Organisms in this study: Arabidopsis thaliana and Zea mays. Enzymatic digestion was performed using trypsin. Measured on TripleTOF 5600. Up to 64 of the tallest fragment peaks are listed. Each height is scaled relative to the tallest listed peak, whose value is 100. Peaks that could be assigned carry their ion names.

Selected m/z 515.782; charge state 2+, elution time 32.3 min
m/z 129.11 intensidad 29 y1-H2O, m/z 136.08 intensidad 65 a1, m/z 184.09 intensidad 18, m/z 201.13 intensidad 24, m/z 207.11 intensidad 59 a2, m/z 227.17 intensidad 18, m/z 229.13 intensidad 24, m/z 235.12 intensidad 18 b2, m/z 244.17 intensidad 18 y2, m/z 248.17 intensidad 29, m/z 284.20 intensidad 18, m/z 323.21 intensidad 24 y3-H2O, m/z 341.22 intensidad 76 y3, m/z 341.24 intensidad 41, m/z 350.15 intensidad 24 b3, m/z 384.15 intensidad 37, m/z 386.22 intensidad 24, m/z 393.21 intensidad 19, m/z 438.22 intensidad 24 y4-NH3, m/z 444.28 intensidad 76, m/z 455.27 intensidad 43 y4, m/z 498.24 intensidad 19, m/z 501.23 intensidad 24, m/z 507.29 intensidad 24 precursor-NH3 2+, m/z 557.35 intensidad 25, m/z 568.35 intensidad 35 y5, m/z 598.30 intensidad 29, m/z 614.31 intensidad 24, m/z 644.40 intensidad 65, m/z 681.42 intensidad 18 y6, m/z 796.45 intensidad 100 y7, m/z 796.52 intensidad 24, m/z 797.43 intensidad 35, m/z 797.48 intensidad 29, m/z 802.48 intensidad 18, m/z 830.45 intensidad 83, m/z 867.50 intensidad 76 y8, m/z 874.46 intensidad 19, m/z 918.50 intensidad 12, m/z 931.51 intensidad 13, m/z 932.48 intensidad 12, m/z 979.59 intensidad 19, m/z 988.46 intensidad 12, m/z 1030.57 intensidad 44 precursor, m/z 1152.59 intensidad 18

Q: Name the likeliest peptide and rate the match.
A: {"YADLLNPPK": "probable"}

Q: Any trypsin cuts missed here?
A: Zero.

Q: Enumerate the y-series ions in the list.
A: y2, y3, y4, y5, y6, y7 and y8.

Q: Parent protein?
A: NADPH--cytochrome P450 reductase (ZEAMMB73_Zm00001d002024, A0A1D6DVQ5, Zea mays), residues 402 to 410 (not unique: other genes encoding it, 6).